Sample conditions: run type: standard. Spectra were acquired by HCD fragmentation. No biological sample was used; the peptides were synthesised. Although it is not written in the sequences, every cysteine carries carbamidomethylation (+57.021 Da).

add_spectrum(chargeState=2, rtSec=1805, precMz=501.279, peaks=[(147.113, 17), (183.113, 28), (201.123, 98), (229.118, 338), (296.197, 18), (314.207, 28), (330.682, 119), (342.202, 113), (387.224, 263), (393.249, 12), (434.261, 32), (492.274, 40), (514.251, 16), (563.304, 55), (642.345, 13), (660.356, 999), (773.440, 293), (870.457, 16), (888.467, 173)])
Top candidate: LDLPESTVK
Match probability: 0.99
Explained intensity: 98%
Cleavages seen: 6 of 8
Residues whose order the peaks leave open: S6-V8
Annotated peaks: 660.36 (y6), 229.12 (b2), 773.44 (y7), 387.22 (y7 2+), 888.47 (y8), 330.68 (y6 2+), 342.20 (b3), 201.12 (a2), 563.30 (y5), 492.27 (precursor-H2O 2+), 434.26 (y4), 314.21 (a3), 147.11 (y1), 514.25 (PESTV internal), 870.46 (y8-H2O), 642.35 (y6-H2O)